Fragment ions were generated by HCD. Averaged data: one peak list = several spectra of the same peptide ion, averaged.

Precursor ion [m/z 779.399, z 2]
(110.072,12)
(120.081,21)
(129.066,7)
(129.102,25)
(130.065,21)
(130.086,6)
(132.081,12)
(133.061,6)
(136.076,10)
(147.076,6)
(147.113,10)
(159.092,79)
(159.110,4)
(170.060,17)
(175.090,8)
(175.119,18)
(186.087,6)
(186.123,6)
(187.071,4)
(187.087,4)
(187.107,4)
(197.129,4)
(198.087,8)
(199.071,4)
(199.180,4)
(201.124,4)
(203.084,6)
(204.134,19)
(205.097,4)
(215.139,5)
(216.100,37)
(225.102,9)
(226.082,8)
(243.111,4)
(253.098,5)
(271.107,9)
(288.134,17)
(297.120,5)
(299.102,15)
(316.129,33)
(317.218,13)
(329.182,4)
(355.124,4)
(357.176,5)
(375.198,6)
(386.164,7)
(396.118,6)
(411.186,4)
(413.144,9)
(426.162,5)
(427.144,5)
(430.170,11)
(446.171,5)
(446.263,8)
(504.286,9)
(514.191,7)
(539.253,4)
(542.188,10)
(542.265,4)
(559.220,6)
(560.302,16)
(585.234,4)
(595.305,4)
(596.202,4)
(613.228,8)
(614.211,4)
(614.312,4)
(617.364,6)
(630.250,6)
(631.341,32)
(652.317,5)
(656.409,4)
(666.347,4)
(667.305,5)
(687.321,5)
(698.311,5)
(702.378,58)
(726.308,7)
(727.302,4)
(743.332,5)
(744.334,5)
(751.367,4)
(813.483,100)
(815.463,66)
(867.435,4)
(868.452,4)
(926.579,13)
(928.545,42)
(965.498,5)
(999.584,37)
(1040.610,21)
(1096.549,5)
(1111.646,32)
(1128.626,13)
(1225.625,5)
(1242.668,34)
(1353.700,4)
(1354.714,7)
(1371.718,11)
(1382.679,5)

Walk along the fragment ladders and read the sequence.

A precursor at m/z 779.399 with charge 2+ means a neutral mass of 1556.783 Da.

The y ladder begins at 19.018 (water plus a proton) and is read from the C-terminus:
y1 147.113: +128.095 = K
y2 204.134: +57.021 = G
y3 317.218: +113.084 = L/I
y4 446.263: +129.045 = E
y5 560.302: +114.039 = N
y6 631.341: +71.039 = A
y7 702.378: +71.037 = A
y8 815.463: +113.085 = L/I
y9 928.545: +113.082 = L/I
y10 999.584: +71.039 = A
y11 1128.626: +129.042 = E
y12 1242.668: +114.042 = N
y13 1371.718: +129.050 = E
Mass difference, last y ion to MH+: 186.07 = W

Start at 1.007 (a proton) and follow the b series from the N-terminus:
b2 316.129: +315.122 = a gap that could be E + W
b3 430.170: +114.041 = N
b4 559.220: +129.050 = E
b5 630.250: +71.030 = A
b6 743.332: +113.082 = L/I

We match the spectrum to WENEALLAANELGK, calculated mass 1556.783 Da. Note that the steps do not separate L from I.

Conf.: 0.99
Ions assigned:
- y1-H2O, 129.102
- y1-NH3, 130.086
- y1, 147.113
- immonium W, 159.092
- int(AN), 186.087
- y2-H2O, 186.123
- y2-NH3, 187.107
- y2, 204.134
- a2, 288.134
- b2, 316.129
- y3, 317.218
- int(NEL), 357.176
- int(AANE), 386.164
- b3-NH3, 413.144
- b3, 430.170
- y4, 446.263
- b4-NH3, 542.188
- b4, 559.220
- y5, 560.302
- b5-NH3, 613.228
- y6-NH3, 614.312
- b5, 630.250
- y6, 631.341
- y7, 702.378
- b6-NH3, 726.308
- b6-NH3 iso1, 727.302
- b6, 743.332
- y8, 815.463
- y9, 928.545
- y10, 999.584
- y11, 1128.626
- y12, 1242.668
- y13-H2O, 1353.700
- y13, 1371.718